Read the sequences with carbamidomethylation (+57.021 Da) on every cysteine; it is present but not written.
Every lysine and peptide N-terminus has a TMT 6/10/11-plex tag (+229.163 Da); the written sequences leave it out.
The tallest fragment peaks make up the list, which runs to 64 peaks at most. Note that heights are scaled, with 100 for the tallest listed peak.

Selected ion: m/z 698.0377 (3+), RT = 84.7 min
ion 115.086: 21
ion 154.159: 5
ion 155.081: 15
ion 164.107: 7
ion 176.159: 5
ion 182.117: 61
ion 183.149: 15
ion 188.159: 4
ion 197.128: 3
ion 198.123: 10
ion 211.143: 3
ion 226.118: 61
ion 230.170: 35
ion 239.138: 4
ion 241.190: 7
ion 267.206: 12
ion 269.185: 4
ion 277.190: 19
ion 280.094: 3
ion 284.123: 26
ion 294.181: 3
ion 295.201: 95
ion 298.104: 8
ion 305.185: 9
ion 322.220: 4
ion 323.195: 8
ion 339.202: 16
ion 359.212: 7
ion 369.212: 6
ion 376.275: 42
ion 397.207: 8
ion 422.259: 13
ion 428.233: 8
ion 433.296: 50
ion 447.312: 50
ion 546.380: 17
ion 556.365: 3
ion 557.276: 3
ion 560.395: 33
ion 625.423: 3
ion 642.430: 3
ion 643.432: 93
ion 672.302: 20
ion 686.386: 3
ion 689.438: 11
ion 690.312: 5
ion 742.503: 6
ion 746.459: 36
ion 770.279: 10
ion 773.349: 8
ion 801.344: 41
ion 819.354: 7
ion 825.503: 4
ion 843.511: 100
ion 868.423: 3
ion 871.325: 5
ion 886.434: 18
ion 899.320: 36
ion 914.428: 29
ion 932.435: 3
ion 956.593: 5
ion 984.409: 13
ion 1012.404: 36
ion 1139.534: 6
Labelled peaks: y1 +K 376.28 | y2 +G 433.30 | y3 +I 546.38 | y4 +P 643.43 | y4²⁺ 322.22 | y5 +V 742.50 | b1 +E 359.21 | b4 +S(ph)ED 770.28 | b5 +E 899.32 | b6 +I 1012.40 | y4-H2O 625.42 | b2-H3PO4 428.23 | b3-H3PO4 557.28 | b4-H3PO4 672.30 | b5-H3PO4 801.34 | b6-H3PO4 914.43 | b8-H3PO4 1139.53 | a5 871.33 | a6 984.41 | int(IPQ) 339.20 | whole tag 230.17
Match: ES(ph)EDEIPQLVPIGK 0.99
Modifications: phosphorylation on S2; Precursor error: +0.3 ppm; Matched intensity: 40%; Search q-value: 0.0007; Protein: Ribosomal L1 domain-containing protein 1 (RSL1D1, O76021); Protein's organism: Homo sapiens; Residues whose order the peaks leave open: S2-D4, P7-L9

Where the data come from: The sample derives from Homo sapiens. Sample details: material: biliary tract cancer cells; strain: KKU-100; time: 30 min; extract: Fe(III)-IMAC phosphopeptide enrichment. For digestion, trypsin was used. The mass spectrometer used for acquisition was Q Exactive.